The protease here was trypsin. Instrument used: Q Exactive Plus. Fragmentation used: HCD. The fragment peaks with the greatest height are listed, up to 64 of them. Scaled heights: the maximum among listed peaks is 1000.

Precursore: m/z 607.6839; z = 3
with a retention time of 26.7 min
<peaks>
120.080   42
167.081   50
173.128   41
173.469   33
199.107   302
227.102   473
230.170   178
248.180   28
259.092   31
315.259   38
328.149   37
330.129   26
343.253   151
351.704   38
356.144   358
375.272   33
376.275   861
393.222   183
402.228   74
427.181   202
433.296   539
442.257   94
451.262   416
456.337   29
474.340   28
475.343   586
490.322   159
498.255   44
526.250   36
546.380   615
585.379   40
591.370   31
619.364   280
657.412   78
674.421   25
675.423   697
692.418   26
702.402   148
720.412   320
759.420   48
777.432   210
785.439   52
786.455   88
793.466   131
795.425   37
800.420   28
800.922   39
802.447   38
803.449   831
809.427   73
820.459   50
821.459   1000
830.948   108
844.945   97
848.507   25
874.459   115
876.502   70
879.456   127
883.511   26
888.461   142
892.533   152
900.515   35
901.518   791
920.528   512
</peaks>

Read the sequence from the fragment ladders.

With m/z 607.6839 and charge 3+, the precursor has a neutral mass of 1820.030 Da.

y fragments, read from the C-terminus, starting with one water and one proton (19.018):
y1 376.275: +357.257 = K(+229.16)
y2 475.343: +99.068 = V
y3 546.380: +71.037 = A
y4 675.423: +129.043 = E
y6 901.518: +226.095 = tentatively E + P, order unknown
Interval from the last y ion to the full peptide (MH+): 919.52 = a gap that this step does not resolve

b series read N-terminus first; origin at a proton (1.007):
b1 343.253: +342.246 = L/I with the terminal +229.16
b2 490.322: +147.069 = F
b3 619.364: +129.042 = E
b4 720.412: +101.048 = T
b5 821.459: +101.047 = T
b6 920.528: +99.069 = V

Reading, N- to C-terminus: [TMT6plex]-LFETTV[gap 226.095]EAVK[TMT6plex] (unresolved stretches are given as masses). Any L could be I.

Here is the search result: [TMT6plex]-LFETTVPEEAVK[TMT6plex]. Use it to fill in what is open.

226.095: PE, 226.095 by calculation
The whole peptide comes to 1820.034 Da, against 1820.030 measured.

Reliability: almost certain, 99%
Peak labels: 376.275 is y1 | 475.343 is y2 | 546.380 is y3 | 675.423 is y4 | 901.518 is y6 | 451.262 is y6++ | 343.253 is b1 | 490.322 is b2 | 619.364 is b3 | 720.412 is b4 | 821.459 is b5 | 920.528 is b6 | 657.412 is y4-H2O | 786.455 is y5-H2O | 883.511 is y6-H2O | 442.257 is y6-H2O++ | 702.402 is b4-H2O | 803.449 is b5-H2O | 315.259 is a1 | 591.370 is a3 | 692.418 is a4 | 793.466 is a5 | 892.533 is a6 | 199.107 is int. PE-CO | 227.102 is int. PE | 259.092 is int. EE | 330.129 is int. EEA | 356.144 is int. PEE | 427.181 is int. PEEA | 526.250 is int. PEEAV | 120.080 is F immonium | 230.170 is tag ion